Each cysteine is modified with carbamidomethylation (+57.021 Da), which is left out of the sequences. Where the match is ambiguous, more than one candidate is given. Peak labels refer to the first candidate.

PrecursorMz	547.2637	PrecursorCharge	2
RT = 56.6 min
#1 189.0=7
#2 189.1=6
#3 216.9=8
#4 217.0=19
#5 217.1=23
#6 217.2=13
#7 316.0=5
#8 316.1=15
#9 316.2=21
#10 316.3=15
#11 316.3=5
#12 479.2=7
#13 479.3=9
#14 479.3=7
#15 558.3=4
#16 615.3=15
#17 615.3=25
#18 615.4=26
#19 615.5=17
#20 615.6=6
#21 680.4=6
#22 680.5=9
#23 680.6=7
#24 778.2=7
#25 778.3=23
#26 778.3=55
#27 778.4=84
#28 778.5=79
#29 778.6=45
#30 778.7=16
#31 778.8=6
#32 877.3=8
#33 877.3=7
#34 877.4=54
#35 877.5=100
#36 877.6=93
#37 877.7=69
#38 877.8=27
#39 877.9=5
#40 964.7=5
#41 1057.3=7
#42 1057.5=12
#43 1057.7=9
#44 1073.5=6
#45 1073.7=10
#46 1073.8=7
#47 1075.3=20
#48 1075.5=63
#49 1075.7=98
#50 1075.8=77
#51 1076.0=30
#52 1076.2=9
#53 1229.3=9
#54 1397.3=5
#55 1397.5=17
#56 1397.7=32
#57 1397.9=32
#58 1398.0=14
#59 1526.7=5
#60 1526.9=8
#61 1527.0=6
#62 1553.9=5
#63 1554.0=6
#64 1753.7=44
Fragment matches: 189.0 (a2); 217.1 (b2); 316.2 (b3); 479.3 (b4); 558.3 (y4); 615.4 (y5); 778.4 (y6); 877.5 (y7)
Peptide candidates:
1. SEVYGYTFK | 70%
2. anything else | 30%

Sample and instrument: Species listed for the study: Mycoplasmoides genitalium G37 and Mycoplasma mycoides subsp. capri str. GM12. Experimental condition: strain: JCVI-Syn3A; material: membrane-enriched cell fraction; genotype: synthetic minimal genome; medium: SP4 medium with 3 mg/mL maltose; time: stationary phase; extract: trypsin/Lys-C digest, C18 cleanup. Protease used: trypsin. Which instrument? LTQ Orbitrap Velos Pro. Fragment tolerance: 0.5 m/z.